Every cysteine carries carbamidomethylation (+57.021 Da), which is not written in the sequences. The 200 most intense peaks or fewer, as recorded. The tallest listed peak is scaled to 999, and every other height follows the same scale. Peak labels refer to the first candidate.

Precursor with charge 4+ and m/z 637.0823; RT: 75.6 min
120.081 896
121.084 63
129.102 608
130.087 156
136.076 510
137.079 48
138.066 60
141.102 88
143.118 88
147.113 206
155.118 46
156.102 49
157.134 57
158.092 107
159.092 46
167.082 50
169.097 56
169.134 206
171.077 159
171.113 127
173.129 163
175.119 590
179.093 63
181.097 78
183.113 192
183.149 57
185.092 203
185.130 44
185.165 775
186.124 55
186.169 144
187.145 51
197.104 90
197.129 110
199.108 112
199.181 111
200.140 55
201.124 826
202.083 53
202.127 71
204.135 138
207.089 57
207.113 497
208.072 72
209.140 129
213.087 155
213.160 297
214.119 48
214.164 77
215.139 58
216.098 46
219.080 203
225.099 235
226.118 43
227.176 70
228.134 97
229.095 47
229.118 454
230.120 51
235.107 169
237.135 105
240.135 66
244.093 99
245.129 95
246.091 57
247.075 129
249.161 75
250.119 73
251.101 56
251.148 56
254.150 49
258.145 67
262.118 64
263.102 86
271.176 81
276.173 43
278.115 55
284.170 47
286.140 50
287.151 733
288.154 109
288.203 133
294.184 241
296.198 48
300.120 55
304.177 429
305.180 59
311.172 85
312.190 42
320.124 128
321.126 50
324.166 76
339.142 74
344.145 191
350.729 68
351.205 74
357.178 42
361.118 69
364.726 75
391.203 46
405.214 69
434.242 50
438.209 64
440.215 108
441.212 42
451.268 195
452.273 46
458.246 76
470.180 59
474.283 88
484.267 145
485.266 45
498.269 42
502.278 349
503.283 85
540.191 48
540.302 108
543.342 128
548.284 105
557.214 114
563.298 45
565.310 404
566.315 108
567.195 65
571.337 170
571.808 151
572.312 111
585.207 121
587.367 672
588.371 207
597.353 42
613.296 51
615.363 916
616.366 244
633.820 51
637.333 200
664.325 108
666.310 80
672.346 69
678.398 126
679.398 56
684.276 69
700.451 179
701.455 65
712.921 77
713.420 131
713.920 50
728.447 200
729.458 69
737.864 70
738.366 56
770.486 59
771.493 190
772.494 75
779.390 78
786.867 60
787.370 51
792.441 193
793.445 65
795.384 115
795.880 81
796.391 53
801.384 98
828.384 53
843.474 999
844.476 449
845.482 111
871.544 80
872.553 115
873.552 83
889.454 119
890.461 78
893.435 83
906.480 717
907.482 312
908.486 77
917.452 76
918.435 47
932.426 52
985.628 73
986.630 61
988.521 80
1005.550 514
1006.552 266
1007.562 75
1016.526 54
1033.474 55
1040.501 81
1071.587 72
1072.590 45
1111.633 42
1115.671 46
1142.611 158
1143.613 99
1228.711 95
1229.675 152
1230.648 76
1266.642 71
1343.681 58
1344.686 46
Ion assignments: 175.119 [y1 +R]; 288.203 [y2 +L]; 451.268 [y3 +Y]; 565.310 [y4 +N]; 678.398 [y5 +L]; 792.441 [y6 +N]; 906.480 [y7 +N]; 1005.550 [y8 +V]; 1142.611 [y9 +H]; 571.808 [y9++]; 1343.681 [y11 +NS]; 672.346 [y11++]; 737.864 [y12++ +M]; 795.384 [y13++ +D]; 304.177 [b2 +FR]; 502.278 [b4 +PT]; 615.363 [b5 +L]; 728.447 [b6 +L]; 364.726 [b6++]; 843.474 [b7 +D]; 1071.587 [b9 +ID]; 158.092 [y1-NH3]; 271.176 [y2-NH3]; 434.242 [y3-NH3]; 548.284 [y4-NH3]; 889.454 [y7-NH3]; 988.521 [y8-NH3]; 563.298 [y9-NH3++]; 786.867 [y13-NH3++]; 287.151 [b2-NH3]; 484.267 [b4-H2O]; 597.353 [b5-H2O]; 474.283 [a4]; 587.367 [a5]; 700.451 [a6]; 171.113 [PT-CO internal]; 181.097 [PT-H2O internal]; 186.124 [VN-CO internal]; 187.145 [TL-CO internal]; 197.104 [SH-CO internal]; 197.129 [TL-H2O internal]; 199.108 [PT internal]; 199.181 [LL-CO internal]; 200.140 [NL-CO internal]; 201.124 [LD-CO internal]; 202.083 [NS internal]; 207.089 [SH-H2O internal]; 209.140 [HV-CO internal]; 214.119 [VN internal]; 215.139 [TL internal]; 219.080 [DM-CO internal]; 225.099 [SH internal]; 227.176 [LL internal]; 228.134 [NL internal]; 229.095 [NN internal]; 229.118 [LD internal]; 237.135 [HV internal]; 246.091 [MN internal]; 247.075 [DM internal]; 250.119 [NY-CO internal]; 278.115 [NY internal]; 294.184 [PTL-H2O internal]; 312.190 [PTL internal]; 324.166 [SHV internal]; 339.142 [NSH internal]; 344.145 [DID internal]; 361.118 [DMN internal]; 438.209 [NSHV internal]; 470.180 [MNSH internal]; 540.302 [PTLLD internal]; 120.081 [F immonium]; 136.076 [Y immonium]; 121.084 [F immonium isotope]; 137.079 [Y immonium isotope]; 202.127 [LD-CO internal isotope]; 230.120 [LD internal isotope]; 288.154 [b2-NH3 isotope]; 305.180 [b2 isotope]; 452.273 [y3 isotope]; 485.266 [b4-H2O isotope]; 503.283 [b4 isotope]; 566.315 [y4 isotope]; 572.312 [y9++ isotope]; 588.371 [a5 isotope]; 616.366 [b5 isotope]; 679.398 [y5 isotope]; 701.455 [a6 isotope]; 738.366 [y12++ isotope]; 787.370 [y13-NH3++ isotope]; 793.445 [y6 isotope]; 795.880 [y13++ isotope]; 844.476 [b7 isotope]; 845.482 [b7 2nd isotope]; 890.461 [y7-NH3 isotope]; 907.482 [y7 isotope]; 908.486 [y7 2nd isotope]; 1006.552 [y8 isotope]; 1007.562 [y8 2nd isotope]; 1072.590 [b9 isotope]; 1143.613 [y9 isotope]; 1344.686 [y11 isotope]
Candidate: FRPTLLDIDMNSHVNNLNYLR (99%)
PTMs: none
Elemental formula: C112H177N33O33S
Bond coverage: 17 of 20
Order not fixed by the main ion series: F1-R2, P3-T4, N11-S12

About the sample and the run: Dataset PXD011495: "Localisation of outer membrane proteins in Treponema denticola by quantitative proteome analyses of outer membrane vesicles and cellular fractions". The sample material stems from Treponema denticola ATCC 35405. Recorded for this sample: strain: ATCC 35405. The peptides come from proteins digested with trypsin. Fragmentation by HCD; spectra measured on Q Exactive.